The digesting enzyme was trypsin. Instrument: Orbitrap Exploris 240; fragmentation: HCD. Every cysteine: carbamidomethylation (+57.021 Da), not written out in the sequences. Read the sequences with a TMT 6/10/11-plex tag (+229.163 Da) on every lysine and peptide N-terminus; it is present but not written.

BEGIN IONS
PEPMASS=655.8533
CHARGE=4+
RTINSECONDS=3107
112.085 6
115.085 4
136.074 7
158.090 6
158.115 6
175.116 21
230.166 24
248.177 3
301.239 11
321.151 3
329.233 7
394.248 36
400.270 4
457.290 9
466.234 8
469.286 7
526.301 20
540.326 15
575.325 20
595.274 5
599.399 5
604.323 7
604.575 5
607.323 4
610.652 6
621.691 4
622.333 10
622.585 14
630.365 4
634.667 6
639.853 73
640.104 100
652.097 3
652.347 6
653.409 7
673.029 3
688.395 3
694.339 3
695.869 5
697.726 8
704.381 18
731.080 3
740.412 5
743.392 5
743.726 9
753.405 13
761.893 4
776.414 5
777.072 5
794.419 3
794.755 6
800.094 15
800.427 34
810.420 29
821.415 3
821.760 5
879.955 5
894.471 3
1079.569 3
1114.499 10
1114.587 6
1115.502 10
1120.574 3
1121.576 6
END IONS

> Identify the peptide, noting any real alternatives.
VAGM(ox)LQRPDQLDKVEQYR
ID confidence: 0.99
Other candidates: nothing close

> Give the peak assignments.
112.085 = immonium R-NH3, 136.074 = immonium Y, 158.090 = y1-NH3, 175.116 = y1, 230.166 = intact tag, 301.239 = a1, 321.151 = y2-NH3, 329.233 = b1, 400.270 = b2, 457.290 = b3, 466.234 = y3, 526.301 = y6²⁺, 540.326 = b4-CH4SO, 595.274 = y4, 604.323 = b4, 607.323 = b9²⁺, 639.853 = p-CH4SO⁴⁺, 640.104 = p-CH4SO⁴⁺ 13C, 653.409 = b5-CH4SO, 673.029 = y14³⁺, 694.339 = y5, 695.869 = y9-NH3²⁺, 704.381 = y9²⁺, 761.893 = y10²⁺, 810.420 = y11²⁺, 879.955 = y12-NH3²⁺